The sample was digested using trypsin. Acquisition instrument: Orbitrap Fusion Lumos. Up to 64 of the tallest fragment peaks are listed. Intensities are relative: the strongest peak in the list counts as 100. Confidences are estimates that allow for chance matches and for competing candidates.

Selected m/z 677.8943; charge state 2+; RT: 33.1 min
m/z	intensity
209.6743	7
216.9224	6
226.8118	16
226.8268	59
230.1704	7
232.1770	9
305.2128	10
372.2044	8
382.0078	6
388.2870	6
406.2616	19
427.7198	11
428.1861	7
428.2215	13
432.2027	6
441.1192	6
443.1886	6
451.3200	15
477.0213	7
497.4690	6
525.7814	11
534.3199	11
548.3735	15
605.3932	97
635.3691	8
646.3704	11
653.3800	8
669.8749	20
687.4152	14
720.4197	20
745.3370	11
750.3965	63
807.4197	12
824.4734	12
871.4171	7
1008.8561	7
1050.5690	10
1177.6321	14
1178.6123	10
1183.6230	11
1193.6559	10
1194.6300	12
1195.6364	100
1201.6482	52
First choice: [TMTpro]-TQTN[Deamidated]GPK[TMTpro], 99%
Mods: a TMTpro tag on the N-terminus, deamidation on N4 and a TMTpro tag on K7
Calculated mass: 1353.7749 Da
Precursor mass error: -0.6 ppm
Matched intensity: 35%
Bond coverage: 6 of 6
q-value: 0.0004
Taxon: Bdellovibrio bacteriovorus
Fragment matches:
209.6743	7	unknown
216.9224	6	unknown
226.8118	16	unknown
226.8268	59	unknown
230.1704	7	unknown
232.1770	9	unknown
305.2128	10	cleaved tag
372.2044	8	unknown
382.0078	6	unknown
388.2870	6	unknown
406.2616	19	b1
427.7198	11	unknown
428.1861	7	unknown
428.2215	13	unknown
432.2027	6	unknown
441.1192	6	unknown
443.1886	6	unknown
451.3200	15	y1
477.0213	7	unknown
497.4690	6	unknown
525.7814	11	unknown
534.3199	11	b2
548.3735	15	y2
605.3932	97	y3
635.3691	8	b3
646.3704	11	unknown
653.3800	8	unknown
669.8749	20	unknown
687.4152	14	unknown
720.4197	20	y4
745.3370	11	unknown
750.3965	63	b4
807.4197	12	b5
824.4734	12	unknown
871.4171	7	unknown
1008.8561	7	unknown
1050.5690	10	unknown
1177.6321	14	unknown
1178.6123	10	unknown
1183.6230	11	unknown
1193.6559	10	unknown
1194.6300	12	unknown
1195.6364	100	unknown
1201.6482	52	unknown